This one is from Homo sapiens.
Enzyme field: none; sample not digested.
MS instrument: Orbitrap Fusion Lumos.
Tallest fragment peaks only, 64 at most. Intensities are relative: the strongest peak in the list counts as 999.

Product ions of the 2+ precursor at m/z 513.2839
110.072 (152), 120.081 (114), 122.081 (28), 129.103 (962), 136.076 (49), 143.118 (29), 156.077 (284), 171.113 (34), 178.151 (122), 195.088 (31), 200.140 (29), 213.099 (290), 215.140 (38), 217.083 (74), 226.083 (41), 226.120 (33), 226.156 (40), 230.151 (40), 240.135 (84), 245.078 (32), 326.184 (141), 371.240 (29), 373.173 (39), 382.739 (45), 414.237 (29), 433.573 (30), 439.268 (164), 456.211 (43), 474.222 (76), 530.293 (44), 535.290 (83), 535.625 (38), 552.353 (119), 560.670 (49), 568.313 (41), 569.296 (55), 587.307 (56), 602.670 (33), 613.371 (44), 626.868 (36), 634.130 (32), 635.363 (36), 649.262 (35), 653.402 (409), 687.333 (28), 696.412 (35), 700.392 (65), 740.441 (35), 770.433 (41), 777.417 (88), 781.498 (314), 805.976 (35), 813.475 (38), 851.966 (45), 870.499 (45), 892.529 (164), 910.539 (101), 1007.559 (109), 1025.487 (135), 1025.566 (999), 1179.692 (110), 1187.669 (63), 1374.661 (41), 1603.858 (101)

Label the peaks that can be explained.
156.077: y1 +H | 213.099: y2 +G | 326.184: y3 +I | 439.268: y4 +I | 552.353: y5 +I | 653.402: y6 +T | 781.498: y7 +K | 910.539: y8 +E | 245.078: b2 +DE | 373.173: b3 +K | 474.222: b4 +T | 587.307: b5 +I | 700.392: b6 +I | 813.475: b7 +I | 870.499: b8 +G | 195.088: y2-H2O | 382.739: y7-NH3(2+) | 892.529: y8-H2O | 456.211: b4-H2O | 569.296: b5-H2O | 217.083: a2 | 1025.566: p | 110.072: H immonium

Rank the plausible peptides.
DEKTIIIGH - 0.99

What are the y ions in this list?
y1, y2, y3, y4, y5, y6, y7 and y8.

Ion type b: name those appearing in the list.
b2, b3, b4, b5, b6, b7 and b8.

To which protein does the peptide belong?
Serine hydrolase RBBP9 (RBBP9, O75884), residues 66 to 74.

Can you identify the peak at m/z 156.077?
At m/z 156.077 the ion is y1, which denotes the last residue (H), charge 1+.